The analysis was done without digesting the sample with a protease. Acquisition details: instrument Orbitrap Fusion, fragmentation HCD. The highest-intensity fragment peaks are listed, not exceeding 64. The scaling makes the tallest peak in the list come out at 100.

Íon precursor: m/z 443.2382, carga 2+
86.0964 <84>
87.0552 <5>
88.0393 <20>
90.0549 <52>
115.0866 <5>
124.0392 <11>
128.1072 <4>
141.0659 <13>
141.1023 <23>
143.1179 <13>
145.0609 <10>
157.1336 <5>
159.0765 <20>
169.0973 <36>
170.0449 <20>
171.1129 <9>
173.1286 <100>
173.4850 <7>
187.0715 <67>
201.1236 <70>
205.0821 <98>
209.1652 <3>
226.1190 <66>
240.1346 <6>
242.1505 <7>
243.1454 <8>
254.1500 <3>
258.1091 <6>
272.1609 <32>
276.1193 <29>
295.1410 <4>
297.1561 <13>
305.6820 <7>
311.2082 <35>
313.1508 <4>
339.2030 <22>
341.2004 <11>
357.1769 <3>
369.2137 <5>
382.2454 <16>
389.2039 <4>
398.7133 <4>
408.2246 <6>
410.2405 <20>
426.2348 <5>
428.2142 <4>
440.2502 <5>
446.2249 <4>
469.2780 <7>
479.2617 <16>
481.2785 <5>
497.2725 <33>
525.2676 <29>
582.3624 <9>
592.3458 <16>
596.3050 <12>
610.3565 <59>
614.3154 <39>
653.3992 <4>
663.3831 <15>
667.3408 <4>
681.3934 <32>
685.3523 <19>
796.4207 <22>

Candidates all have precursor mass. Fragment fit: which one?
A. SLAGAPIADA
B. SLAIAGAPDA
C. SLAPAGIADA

Choice C (SLAPAGIADA).

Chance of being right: 0.99
Interpreted peaks: 173.1286 [a2], 205.0821 [y2], 86.0964 [Imm-L/I], 201.1236 [b2], 187.0715 [y2-H2O], 226.1190 [int PAG], 610.3565 [b7], 90.0549 [y1], 614.3154 [y7], 169.0973 [int AP], 497.2725 [b6], 272.1609 [b3], 681.3934 [b8], 276.1193 [y3], 525.2676 [int PAGIAD], 141.1023 [int AP-CO], 796.4207 [b9], 339.2030 [int PAGI], 88.0393 [Imm-D], 410.2405 [int PAGIA], 685.3523 [y8], 479.2617 [b6-H2O], 592.3458 [b7-H2O], 663.3831 [b8-H2O], 143.1179 [int GI-CO], 297.1561 [int APAG], 596.3050 [y7-H2O], 171.1129 [int GI], 582.3624 [a7], 242.1505 [int AGI], 469.2780 [a6], 258.1091 [y3-H2O], 240.1346 [int APA], 440.2502 [b5], 369.2137 [b4], 446.2249 [y5], 667.3408 [y8-H2O], 653.3992 [a8], 428.2142 [y5-H2O], 389.2039 [y4], 357.1769 [int GIAD], 254.1500 [b3-H2O]